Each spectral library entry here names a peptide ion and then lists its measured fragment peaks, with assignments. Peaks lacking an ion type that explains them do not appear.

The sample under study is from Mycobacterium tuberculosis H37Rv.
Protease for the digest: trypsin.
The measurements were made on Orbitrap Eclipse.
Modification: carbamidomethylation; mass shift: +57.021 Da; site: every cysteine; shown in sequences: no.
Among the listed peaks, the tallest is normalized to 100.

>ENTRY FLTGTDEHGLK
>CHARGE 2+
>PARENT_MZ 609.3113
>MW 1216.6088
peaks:
120.081 | 54 imm F
129.102 | 11 y1-18
147.113 | 9 y1
233.165 | 75 a2
261.160 | 21 b2
454.277 | 12 y4
470.232 | 18 y9-18^2
479.236 | 11 y9^2
583.322 | 11 y5
799.397 | 10 y7
856.419 | 49 y8
939.450 | 12 y9-18
957.462 | 100 y9
Confidence: very high

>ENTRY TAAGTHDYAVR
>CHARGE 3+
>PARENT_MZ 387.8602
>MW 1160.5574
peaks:
110.071 | 57 imm H
115.087 | 11 int(AA-28)
129.066 | 6 int(AG)
136.076 | 12 imm Y
143.082 | 6 int(AA)
145.097 | 82 a2
155.082 | 5 b2-18
158.093 | 19 y1-17
159.078 | 4 int(GT)
173.092 | 17 b2
175.119 | 92 y1
221.103 | 5 int(TH-18)
239.114 | 7 int(TH)
251.103 | 4 int(DY-28)
253.094 | 20 int(HD)
257.161 | 15 y2-17
274.188 | 8 y2
279.098 | 7 int(DY)
328.198 | 4 y3-17
345.225 | 16 y3
350.135 | 10 int(DYA)
380.691 | 68 y6^2
431.215 | 13 y7^2
459.725 | 10 y8^2
486.239 | 6 y9-18^2
487.194 | 6 int(HDYA)
491.266 | 5 y4-17
495.244 | 15 y9^2
508.289 | 85 y4
623.315 | 100 y5
760.373 | 29 y6
918.438 | 11 y8
Confidence: very high

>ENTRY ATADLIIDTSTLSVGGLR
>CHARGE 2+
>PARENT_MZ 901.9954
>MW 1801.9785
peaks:
145.098 | 5 a2
173.092 | 11 b2
175.119 | 11 y1
226.119 | 11 b3-18
288.119 | 15 int(TAD)
300.157 | 7 int(ADL)
341.147 | 8 b4-18
342.205 | 5 int(DLI)
359.157 | 25 b4
401.204 | 8 int(TADL)
402.246 | 7 y4
413.238 | 8 int(ADLI)
444.246 | 14 a5
454.230 | 20 b5-18
472.241 | 33 b5
501.312 | 5 y5
567.310 | 10 b6-18
585.324 | 15 b6
588.347 | 14 y6
701.431 | 9 y7
802.479 | 13 y8
889.512 | 21 y9
990.559 | 42 y10
1087.579 | 5 y11-18
1088.573 | 5 y11-18 isotope
1105.585 | 66 y11
1200.659 | 6 y12-18
1201.668 | 7 y12-18 isotope
1218.672 | 100 y12
1331.752 | 32 y13
Confidence: very high